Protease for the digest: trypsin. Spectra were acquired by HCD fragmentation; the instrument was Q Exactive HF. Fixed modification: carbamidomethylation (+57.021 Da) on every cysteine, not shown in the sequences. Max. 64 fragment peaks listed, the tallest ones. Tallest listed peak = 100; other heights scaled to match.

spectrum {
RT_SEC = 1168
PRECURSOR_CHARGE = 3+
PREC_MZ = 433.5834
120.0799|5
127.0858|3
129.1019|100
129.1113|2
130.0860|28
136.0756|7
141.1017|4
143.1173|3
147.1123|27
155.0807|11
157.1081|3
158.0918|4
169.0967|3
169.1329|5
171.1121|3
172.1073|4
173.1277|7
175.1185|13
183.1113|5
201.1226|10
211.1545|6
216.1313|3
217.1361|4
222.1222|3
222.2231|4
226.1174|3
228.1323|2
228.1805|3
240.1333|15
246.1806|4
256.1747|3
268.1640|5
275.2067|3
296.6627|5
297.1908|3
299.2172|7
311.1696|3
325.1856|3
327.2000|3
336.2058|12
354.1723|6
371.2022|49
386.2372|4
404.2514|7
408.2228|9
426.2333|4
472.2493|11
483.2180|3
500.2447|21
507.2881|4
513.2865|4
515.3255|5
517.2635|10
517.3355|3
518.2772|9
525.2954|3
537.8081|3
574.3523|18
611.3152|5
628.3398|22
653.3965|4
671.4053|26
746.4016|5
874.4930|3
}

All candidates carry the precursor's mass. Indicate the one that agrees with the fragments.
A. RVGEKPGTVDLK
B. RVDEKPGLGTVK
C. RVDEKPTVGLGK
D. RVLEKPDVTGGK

RVDEKPGLGTVK, option B.

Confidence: very high
Labelled peaks: y1-H2O at 129.1019, b3 at 371.2022, y1-NH3 at 130.0860, y1 at 147.1123, y7 at 671.4053, b5 at 628.3398, b4 at 500.2447, y6 at 574.3523, y7++ at 336.2058, int. PG at 155.0807, a4 at 472.2493, int. TV at 201.1226, b10-H2O++ at 518.2772, y4 at 404.2514, int. TV-CO at 173.1277, b3-NH3 at 354.1723, int. TV-H2O at 183.1113, int. PGL at 268.1640, b2-NH3++ at 120.0799, b5-NH3 at 611.3152, y7-H2O at 653.3965, int. PGLGT at 426.2333, y2 at 246.1806, y10-H2O++ at 513.2865, y4-H2O at 386.2372, b2 at 256.1747, a2 at 228.1805, int. GL at 171.1121, int. PG-CO at 127.0858, int. PGLG at 325.1856, y5 at 517.3355, int. GL-CO at 143.1173, y7-H2O++ at 327.2000, b4-NH3 at 483.2180, a1 at 129.1113, int. GLG at 228.1323